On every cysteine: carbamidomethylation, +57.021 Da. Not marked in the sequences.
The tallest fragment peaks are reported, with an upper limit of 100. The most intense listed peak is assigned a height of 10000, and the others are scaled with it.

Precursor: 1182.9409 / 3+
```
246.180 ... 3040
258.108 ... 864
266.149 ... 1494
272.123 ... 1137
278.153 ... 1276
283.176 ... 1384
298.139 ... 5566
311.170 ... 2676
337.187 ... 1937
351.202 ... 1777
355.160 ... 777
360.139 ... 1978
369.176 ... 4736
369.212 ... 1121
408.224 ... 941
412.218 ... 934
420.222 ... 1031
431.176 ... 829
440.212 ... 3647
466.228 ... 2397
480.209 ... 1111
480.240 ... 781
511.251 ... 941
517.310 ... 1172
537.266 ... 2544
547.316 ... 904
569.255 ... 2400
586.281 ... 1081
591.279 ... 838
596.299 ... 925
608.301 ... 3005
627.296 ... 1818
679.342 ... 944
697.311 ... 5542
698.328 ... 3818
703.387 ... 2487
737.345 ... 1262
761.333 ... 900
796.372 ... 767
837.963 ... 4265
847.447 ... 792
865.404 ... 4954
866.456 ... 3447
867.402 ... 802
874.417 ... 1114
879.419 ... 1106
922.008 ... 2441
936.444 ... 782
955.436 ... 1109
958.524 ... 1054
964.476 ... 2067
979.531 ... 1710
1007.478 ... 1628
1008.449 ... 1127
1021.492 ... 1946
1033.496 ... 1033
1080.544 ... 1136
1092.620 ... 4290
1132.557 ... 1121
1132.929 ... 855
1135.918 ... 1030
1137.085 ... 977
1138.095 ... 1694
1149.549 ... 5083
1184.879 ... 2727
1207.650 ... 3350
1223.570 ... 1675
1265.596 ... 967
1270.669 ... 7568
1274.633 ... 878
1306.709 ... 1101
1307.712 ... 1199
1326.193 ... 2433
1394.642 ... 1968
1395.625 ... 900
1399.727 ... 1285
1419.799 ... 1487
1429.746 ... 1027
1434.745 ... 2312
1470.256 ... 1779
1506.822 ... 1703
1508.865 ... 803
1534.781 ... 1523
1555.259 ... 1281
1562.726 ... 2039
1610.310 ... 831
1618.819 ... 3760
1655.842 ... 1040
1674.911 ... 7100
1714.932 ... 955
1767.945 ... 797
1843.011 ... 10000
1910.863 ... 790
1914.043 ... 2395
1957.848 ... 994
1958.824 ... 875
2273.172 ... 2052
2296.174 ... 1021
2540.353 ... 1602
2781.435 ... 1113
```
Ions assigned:
246.180	y(2)
517.310	y(4)
703.387	y(5)
866.456	y(6)
979.531	y(7)
1092.620	y(8)
1207.650	y(9)
1306.709	y(10)
1419.799	y(11)
1506.822	y(12)
1674.911	y(14)
837.963	y(14)²⁺
1843.011	y(16)
922.008	y(16)²⁺
1914.043	y(17)
2273.172	y(20)
1137.085	y(20)²⁺
2540.353	y(23)
1270.669	y(23)²⁺
1434.745	y(26)²⁺
1470.256	y(27)²⁺
1534.781	y(28)²⁺
1618.819	y(30)²⁺
311.170	b(4)
408.224	b(5)
608.301	b(7)
679.342	b(8)
879.419	b(10)
1007.478	b(11)
1274.633	b(14)
1326.193	y(24)-NH3²⁺
1610.310	y(30)-NH3²⁺
283.176	a(4)
258.108	internal EQ
266.149	internal PAP
272.123	internal AEA
298.139	internal PAE
337.187	internal APAP
355.160	internal EQP
360.139	internal TEE
369.176	internal APAE
369.212	internal PAVT
431.176	internal TEEA
440.212	internal PAEAA
466.228	internal PAPAE
537.266	internal PAPAEA
569.255	internal PAEAAE
627.296	internal PAVTEE
1307.712	y(10) iso1
Match: AAPAPAEAAEQPAVTEEAPAPASLVDLLYWRDVK
Conf.: confident
Other possibilities: none
Formula: C160H248N40O51
Calculated mass: 3545.8042 Da
Bond coverage: 21 of 33
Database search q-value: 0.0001
Species: Sparus aurata

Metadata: Organism of origin: Sparus aurata. Recorded for this sample: material: skin mucus; treatment: hypoxia. Digestion: trypsin. MS used: Q Exactive.